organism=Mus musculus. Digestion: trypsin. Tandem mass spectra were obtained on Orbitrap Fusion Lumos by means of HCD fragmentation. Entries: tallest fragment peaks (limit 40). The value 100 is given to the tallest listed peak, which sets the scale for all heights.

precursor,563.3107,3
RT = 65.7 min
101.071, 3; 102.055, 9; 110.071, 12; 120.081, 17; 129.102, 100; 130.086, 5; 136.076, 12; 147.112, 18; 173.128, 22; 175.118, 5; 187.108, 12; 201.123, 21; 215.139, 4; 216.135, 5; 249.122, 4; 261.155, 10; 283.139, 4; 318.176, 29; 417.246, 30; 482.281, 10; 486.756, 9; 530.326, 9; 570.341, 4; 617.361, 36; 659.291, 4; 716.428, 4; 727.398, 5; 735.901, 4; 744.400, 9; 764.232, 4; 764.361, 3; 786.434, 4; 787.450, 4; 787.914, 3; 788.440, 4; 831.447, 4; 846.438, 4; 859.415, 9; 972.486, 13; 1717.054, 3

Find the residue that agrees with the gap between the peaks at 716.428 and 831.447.
The spacing comes out at 115.019. That corresponds to aspartate (D), residue mass 115.027.

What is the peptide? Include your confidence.
ISIKQESADVSLVGNK [high, 99%]

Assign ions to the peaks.
Imm-Q = 101.071; Imm-E = 102.055; y1-H2O = 129.102; y1-NH3 = 130.086; y1 = 147.112; a2 = 173.128; int. VS = 187.108; b2 = 201.123; y2 = 261.155; y3 = 318.176; y4 = 417.246; b9++ = 486.756; y5 = 530.326; y6 = 617.361; y7 = 716.428; y14-NH3++ = 735.901; y14++ = 744.400; b7 = 786.434; y15++ = 787.914; y8 = 831.447; b9 = 972.486